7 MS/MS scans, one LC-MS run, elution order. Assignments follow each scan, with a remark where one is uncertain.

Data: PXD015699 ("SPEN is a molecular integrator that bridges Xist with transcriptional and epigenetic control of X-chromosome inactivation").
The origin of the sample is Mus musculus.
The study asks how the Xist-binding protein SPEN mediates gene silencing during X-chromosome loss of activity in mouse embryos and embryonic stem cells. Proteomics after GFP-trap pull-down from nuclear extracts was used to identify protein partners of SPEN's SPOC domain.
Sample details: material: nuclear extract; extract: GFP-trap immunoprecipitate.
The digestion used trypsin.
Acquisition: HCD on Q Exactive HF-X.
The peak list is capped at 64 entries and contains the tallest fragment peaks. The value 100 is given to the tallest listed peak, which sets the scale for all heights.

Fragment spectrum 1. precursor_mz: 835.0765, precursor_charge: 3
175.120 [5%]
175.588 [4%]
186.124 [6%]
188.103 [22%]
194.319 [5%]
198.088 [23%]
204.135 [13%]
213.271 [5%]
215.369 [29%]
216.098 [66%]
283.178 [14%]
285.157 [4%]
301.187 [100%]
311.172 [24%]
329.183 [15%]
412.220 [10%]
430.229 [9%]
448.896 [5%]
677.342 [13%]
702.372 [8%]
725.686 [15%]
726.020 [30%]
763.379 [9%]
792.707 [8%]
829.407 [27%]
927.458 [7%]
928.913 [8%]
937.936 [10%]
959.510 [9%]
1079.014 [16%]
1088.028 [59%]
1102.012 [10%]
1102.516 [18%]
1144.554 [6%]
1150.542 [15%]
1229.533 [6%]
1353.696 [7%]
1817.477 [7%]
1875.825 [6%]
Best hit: NTLPSHKEQDHEQKEGSKEPGK
Assignment confidence: 90%
Peaks accounted for:
y2-H2O: 186.12
a2: 188.10
b2-H2O: 198.09
y2: 204.14
b2: 216.10
y3-H2O: 283.18
y3: 301.19
b3-H2O: 311.17
b3: 329.18
y4-H2O: 412.22
y4: 430.23
y12++: 677.34
y7: 702.37
y19+++: 725.69
y19+++ isotope: 726.02
y20+++: 763.38
parent-NH3+++: 829.41
y16++: 927.46
y9: 959.51
y19-H2O++: 1079.01
y19++: 1088.03
b19++: 1102.01
b19++ isotope: 1102.52
y20++: 1144.55
b10: 1150.54
y12: 1353.70

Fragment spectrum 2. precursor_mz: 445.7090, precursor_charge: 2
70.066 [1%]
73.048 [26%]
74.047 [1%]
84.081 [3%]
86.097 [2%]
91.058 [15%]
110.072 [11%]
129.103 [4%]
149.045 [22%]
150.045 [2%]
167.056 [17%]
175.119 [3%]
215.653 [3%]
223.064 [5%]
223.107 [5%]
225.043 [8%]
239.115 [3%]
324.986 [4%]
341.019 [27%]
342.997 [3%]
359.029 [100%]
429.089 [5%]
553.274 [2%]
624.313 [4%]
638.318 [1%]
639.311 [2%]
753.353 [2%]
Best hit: HEASGFSR
Assignment confidence: 90%
Peaks accounted for:
Imm-H: 110.07
y1: 175.12
a2: 239.12
y5: 553.27
y6: 624.31
y7: 753.35

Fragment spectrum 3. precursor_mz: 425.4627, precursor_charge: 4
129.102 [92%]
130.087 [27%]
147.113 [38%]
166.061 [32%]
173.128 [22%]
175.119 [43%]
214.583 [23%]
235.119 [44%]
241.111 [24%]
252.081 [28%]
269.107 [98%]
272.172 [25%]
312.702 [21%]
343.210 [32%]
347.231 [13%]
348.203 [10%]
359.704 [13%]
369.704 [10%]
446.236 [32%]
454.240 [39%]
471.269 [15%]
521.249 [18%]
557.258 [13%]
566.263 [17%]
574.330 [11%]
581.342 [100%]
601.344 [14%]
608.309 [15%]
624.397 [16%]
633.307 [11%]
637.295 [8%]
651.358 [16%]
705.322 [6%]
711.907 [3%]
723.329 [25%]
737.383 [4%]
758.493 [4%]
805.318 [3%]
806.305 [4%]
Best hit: KEHTHPSAADGPQAPR
Assignment confidence: 90%
Peaks accounted for:
y1: 175.12
y2: 272.17
y3: 343.21
y4-NH3: 454.24
y4: 471.27
b11-H2O++: 557.26
b11++: 566.26
b5: 633.31

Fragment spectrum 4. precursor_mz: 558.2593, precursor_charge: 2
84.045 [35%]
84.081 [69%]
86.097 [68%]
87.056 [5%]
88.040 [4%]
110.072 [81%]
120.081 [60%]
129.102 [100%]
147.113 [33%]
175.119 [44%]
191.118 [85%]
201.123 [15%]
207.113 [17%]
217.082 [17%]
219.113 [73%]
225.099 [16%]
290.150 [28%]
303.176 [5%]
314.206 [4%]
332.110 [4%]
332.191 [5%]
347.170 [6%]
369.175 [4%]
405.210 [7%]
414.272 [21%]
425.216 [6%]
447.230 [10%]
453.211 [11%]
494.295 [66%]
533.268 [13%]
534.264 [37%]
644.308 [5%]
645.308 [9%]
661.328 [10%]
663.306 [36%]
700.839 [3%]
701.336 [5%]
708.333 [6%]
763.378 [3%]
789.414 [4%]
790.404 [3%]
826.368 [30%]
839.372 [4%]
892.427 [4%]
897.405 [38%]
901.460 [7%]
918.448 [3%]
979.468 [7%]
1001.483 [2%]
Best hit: AFAYESGSQR
Assignment confidence: 99%
Peaks accounted for:
Imm-E-H2O: 84.05
Imm-F: 120.08
y1: 175.12
a2: 191.12
internal-ES: 217.08
b2: 219.11
b3: 290.15
y2: 303.18
a4: 425.22
y4: 447.23
b4: 453.21
y5: 534.26
y6: 663.31
y7: 826.37
y8: 897.41

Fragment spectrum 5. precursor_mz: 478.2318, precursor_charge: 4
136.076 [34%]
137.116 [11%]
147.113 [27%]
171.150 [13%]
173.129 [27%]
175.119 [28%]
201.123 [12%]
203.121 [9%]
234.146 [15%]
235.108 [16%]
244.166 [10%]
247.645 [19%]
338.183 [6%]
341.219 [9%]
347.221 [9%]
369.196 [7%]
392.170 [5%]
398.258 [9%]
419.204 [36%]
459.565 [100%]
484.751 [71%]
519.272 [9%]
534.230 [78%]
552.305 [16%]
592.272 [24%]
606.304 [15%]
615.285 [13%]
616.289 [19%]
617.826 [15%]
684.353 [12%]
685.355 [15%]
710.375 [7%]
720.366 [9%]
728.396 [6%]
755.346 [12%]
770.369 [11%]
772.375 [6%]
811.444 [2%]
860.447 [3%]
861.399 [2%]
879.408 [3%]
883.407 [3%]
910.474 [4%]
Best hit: DFRDHRDPVYDRYR
Assignment confidence: 99%
Peaks accounted for:
Imm-Y: 136.08
y1: 175.12
a2: 235.11
y3++: 247.65
y2: 338.18
b3: 419.20
y10+++: 459.57
y7++: 484.75
b4: 534.23
y5-NH3: 755.35
y5: 772.38

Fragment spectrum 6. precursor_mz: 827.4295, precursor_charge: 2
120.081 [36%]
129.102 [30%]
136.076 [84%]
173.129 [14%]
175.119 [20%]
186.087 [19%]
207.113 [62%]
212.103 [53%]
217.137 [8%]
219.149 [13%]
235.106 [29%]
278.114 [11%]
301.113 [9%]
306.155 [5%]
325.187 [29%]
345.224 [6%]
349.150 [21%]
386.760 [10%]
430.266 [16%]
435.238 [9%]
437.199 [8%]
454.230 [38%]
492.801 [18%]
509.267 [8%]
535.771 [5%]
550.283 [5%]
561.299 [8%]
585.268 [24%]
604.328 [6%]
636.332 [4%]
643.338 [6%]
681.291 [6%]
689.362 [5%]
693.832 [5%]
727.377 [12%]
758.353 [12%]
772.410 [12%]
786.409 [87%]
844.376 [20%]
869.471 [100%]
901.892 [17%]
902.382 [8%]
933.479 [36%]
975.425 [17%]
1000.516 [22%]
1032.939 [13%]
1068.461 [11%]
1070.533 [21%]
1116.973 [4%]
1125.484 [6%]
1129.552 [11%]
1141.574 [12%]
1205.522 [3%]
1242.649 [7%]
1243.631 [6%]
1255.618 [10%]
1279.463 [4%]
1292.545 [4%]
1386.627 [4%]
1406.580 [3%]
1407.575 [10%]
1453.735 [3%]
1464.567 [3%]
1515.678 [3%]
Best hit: SIPNLEMPPASSPVSK
Assignment confidence: 99%
Peaks accounted for:
y1-H2O: 129.10
a2: 173.13
y4: 430.27
y9++: 435.24
y6: 604.33
b6-H2O: 636.33
y14++: 727.38
y8: 772.41
y9: 869.47
y10: 1000.52
y11: 1129.55
y12: 1242.65
y14: 1453.74

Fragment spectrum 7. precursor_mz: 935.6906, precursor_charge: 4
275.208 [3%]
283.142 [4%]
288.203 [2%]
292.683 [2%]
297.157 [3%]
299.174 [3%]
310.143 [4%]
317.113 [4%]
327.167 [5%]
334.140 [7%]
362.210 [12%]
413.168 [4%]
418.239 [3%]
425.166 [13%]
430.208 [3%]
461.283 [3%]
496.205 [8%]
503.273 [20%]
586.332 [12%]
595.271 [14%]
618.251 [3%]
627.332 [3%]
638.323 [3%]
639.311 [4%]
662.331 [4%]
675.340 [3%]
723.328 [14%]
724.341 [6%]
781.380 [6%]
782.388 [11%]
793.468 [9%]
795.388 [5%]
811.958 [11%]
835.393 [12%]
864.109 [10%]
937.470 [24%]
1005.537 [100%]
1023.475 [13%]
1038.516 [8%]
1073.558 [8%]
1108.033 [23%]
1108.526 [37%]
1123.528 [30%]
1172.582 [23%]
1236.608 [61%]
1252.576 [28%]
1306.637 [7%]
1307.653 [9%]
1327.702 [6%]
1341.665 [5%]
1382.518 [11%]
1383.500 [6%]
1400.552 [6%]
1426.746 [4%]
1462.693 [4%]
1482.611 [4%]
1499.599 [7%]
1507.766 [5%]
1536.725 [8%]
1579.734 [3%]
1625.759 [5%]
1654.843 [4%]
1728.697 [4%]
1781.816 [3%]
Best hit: GTSVMVTHYFLPPDDAVQSDDDSGTVPDYNQLKK
Assignment confidence: 60%
Peaks accounted for:
y2: 275.21
internal-AVQ: 299.17
b4-H2O: 327.17
internal-PPDD: 425.17
internal-PPDDA: 496.21
y8++: 503.27
internal-PPDDAV: 595.27
internal-PDYNQ: 618.25
y14-H2O++: 781.38
y6: 793.47
b8-H2O: 795.39
y23+++: 835.39
y8: 1005.54
b19++: 1023.48
b10: 1123.53
b11: 1236.61
y23++: 1252.58
y16: 1781.82